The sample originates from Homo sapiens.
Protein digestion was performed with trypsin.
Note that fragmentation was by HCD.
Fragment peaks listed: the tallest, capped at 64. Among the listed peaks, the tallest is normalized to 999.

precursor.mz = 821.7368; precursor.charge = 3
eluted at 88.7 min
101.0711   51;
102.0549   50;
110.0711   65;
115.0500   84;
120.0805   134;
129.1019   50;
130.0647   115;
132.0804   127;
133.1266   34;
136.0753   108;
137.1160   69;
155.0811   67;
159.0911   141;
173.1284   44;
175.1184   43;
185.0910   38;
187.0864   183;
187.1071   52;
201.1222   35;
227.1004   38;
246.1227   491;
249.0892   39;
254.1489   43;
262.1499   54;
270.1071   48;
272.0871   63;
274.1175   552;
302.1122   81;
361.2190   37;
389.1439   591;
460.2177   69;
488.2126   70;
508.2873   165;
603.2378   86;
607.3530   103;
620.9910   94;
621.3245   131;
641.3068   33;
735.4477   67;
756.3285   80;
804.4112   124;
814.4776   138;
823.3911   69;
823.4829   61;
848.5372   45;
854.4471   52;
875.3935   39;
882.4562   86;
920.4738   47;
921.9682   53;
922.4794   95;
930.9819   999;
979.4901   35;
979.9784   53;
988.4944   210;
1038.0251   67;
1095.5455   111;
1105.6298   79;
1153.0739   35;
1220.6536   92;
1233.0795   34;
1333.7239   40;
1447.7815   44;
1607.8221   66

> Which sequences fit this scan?
SWDVDPGVC[+57.0215]NLDEQLKVFVSR
Est. probability: 99%
Close rivals: -

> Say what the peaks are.
immonium Q at 101.0711 | immonium E at 102.0549 | immonium F at 120.0805 | int. PG at 155.0811 | immonium W at 159.0911 | y1 at 175.1184 | int. VS at 187.1071 | a2 at 246.1227 | int. PGV at 254.1489 | y2 at 262.1499 | int. DPG at 270.1071 | b2 at 274.1175 | int. WD at 302.1122 | y3 at 361.2190 | b3 at 389.1439 | a4 at 460.2177 | b4 at 488.2126 | y4 at 508.2873 | b5 at 603.2378 | y5 at 607.3530 | int. PGVC[+57.0215]NL at 641.3068 | y6 at 735.4477 | y13(2+) at 804.4112 | y7 at 848.5372 | y15(2+) at 882.4562 | y16-H2O(2+) at 921.9682 | y16(2+) at 930.9819 | y17-H2O(2+) at 979.4901 | y17-NH3(2+) at 979.9784 | y17(2+) at 988.4944 | y18(2+) at 1038.0251 | y19(2+) at 1095.5455 | y9 at 1105.6298 | y10 at 1220.6536 | y12 at 1447.7815 | y13 at 1607.8221

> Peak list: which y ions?
y1, y2, y3, y4, y5, y6, y7, y9, y10, y12, y13, y15, y16, y17, y18 and y19.

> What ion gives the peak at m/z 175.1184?
That peak, m/z 175.1184, is y1: the last residue (R), charge 1+.

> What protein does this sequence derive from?
Microtubule-associated protein 1S (MAP1S, Q66K74), residues 43 to 63.

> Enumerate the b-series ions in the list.
b2, b3, b4 and b5.